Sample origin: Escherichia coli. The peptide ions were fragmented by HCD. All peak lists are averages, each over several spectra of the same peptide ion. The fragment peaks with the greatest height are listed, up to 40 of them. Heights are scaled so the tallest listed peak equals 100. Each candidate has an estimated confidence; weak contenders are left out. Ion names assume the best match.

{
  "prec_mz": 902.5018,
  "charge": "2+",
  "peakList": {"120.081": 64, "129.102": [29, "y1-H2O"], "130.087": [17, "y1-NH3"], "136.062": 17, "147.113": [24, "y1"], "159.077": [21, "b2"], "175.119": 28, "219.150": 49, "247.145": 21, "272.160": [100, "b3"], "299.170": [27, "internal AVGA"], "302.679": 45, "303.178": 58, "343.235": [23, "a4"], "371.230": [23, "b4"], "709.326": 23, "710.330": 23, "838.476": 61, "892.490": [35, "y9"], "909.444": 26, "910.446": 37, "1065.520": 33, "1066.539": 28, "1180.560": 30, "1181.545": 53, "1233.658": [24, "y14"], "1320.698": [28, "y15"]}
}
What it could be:
1. TGLVLSGGGAVGAYQAGVVK (90%)
Mods: none